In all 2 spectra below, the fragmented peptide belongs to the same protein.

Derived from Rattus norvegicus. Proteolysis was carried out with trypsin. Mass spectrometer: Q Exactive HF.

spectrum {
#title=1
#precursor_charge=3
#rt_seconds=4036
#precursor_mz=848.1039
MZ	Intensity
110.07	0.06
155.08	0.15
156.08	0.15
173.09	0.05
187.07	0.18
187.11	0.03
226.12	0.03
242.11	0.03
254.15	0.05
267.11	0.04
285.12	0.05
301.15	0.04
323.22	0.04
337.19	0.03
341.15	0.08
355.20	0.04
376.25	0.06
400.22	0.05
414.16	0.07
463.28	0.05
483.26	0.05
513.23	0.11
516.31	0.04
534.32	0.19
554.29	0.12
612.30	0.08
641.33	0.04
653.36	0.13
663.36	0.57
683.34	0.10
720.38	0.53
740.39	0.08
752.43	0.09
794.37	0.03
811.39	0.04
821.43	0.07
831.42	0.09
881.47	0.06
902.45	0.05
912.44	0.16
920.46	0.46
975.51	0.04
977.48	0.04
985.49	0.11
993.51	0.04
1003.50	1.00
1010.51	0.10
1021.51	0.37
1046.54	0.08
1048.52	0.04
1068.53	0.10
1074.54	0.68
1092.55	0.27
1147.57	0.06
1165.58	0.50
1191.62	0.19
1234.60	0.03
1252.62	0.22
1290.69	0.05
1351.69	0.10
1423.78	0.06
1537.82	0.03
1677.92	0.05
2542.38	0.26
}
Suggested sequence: [+304.2071]-ASAEGEATAVVSPGVTQAVVEEH (99%)
Fragment assignments: 110.07 -> imm. H | 155.08 -> internal PG | 156.08 -> y1 | 173.09 -> internal AT | 187.07 -> internal EG | 187.11 -> internal VS | 242.11 -> internal SPG | 254.15 -> internal PGV | 267.11 -> y2-H2O | 285.12 -> y2 | 301.15 -> internal TQA | 355.20 -> internal PGVT | 376.25 -> b1 | 400.22 -> internal VTQA | 414.16 -> y3 | 463.28 -> b2 | 483.26 -> internal PGVTQ | 513.23 -> y4 | 516.31 -> b3-H2O | 534.32 -> b3 | 554.29 -> internal PGVTQA | 612.30 -> y5 | 663.36 -> b4 | 683.34 -> y6 | 720.38 -> b5 | 794.37 -> y7-NH3 | 811.39 -> y7 | 831.42 -> b6-H2O | 902.45 -> b7-H2O | 912.44 -> y8 | 920.46 -> b7 | 993.51 -> a8 | 1003.50 -> b8-H2O | 1021.51 -> b8 | 1068.53 -> y10 | 1074.54 -> b9-H2O | 1092.55 -> b9 | 1147.57 -> y11-H2O | 1165.58 -> y11 | 1191.62 -> b10 | 1234.60 -> y12-H2O | 1252.62 -> y12 | 1290.69 -> b11 | 1351.69 -> y13

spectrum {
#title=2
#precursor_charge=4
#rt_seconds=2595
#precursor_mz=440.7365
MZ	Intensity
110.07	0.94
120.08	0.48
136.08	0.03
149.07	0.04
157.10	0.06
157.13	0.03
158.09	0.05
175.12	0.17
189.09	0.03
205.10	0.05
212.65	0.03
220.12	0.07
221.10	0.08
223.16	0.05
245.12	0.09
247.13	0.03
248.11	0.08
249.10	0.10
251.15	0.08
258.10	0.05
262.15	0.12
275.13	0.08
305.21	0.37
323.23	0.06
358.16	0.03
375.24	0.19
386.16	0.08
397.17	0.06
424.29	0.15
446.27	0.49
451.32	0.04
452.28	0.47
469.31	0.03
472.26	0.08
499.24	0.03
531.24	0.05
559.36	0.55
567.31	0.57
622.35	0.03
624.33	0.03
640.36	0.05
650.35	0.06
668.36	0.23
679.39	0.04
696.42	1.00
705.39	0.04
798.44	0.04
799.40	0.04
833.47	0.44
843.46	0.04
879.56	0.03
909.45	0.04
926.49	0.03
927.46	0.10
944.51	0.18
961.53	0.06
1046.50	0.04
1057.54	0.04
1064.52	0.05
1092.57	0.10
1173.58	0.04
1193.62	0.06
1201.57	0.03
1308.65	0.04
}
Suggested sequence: [+304.2071]-FDTMQHHLALSR (99%)
Fragment assignments: 110.07 -> imm. H | 120.08 -> imm. F | 158.09 -> y1-NH3 | 175.12 -> y1 | 223.16 -> internal HL-CO | 245.12 -> y2-NH3 | 247.13 -> internal HH-CO | 251.15 -> internal HL | 262.15 -> y2 | 275.13 -> internal HH | 305.21 -> tag ion | 375.24 -> y3 | 397.17 -> internal MQH | 424.29 -> a1 | 446.27 -> y4 | 452.28 -> b1 | 472.26 -> y8-H2O++ | 559.36 -> y5 | 567.31 -> b2 | 640.36 -> a3 | 650.35 -> b3-H2O | 668.36 -> b3 | 679.39 -> y6-NH3 | 696.42 -> y6 | 799.40 -> b4 | 833.47 -> y7 | 909.45 -> b5-H2O | 927.46 -> b5 | 944.51 -> y8-NH3 | 961.53 -> y8 | 1046.50 -> b6-H2O | 1064.52 -> b6 | 1092.57 -> y9 | 1173.58 -> a7 | 1193.62 -> y10 | 1201.57 -> b7 | 1308.65 -> y11

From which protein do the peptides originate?
Microtubule-associated protein 1B (Map1b, P15205).